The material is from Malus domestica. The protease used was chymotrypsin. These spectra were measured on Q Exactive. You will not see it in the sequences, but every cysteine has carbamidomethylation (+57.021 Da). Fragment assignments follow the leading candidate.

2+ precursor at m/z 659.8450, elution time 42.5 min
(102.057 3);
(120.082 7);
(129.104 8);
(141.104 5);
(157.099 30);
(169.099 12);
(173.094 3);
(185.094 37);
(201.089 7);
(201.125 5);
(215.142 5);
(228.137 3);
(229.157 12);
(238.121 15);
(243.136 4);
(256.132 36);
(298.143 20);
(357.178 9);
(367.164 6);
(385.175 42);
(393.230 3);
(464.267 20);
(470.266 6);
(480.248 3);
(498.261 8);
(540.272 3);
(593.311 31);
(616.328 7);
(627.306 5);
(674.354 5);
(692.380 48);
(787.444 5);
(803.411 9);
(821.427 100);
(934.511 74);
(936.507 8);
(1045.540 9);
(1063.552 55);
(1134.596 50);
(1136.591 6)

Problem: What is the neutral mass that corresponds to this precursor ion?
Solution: Subtract 1.00728 from the m/z and multiply the result by 2: 1317.675 Da.

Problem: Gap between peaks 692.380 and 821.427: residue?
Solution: The residue mass of glutamine (Q) with deamidation is 129.043, which matches the gap of 129.047.

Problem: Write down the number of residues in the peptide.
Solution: A total of 12 residues.

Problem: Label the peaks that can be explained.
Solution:
393.230 y3
464.267 y4
593.311 y5
692.380 y6
821.427 y7
934.511 y8
1063.552 y9
1134.596 y10
616.328 y11^2
185.094 b2
256.132 b3
385.175 b4
498.261 b5
627.306 b6
803.411 y7-H2O
1045.540 y9-H2O
238.121 b3-H2O
367.164 b4-H2O
480.248 b5-H2O
157.099 a2
228.137 a3
357.178 a4
470.266 a5
141.104 int(PA-CO)
169.099 int(PA)
173.094 int(AE-CO)
201.089 int(AE)
215.142 int(EI-CO)
243.136 int(EI)
298.143 int(PAE)
540.272 int(PAEIQ[+0.9840])
102.057 imm(E)
120.082 imm(F)

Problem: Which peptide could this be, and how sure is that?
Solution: SPAEIQ[+0.9840]VEAARF (prob. 0.99)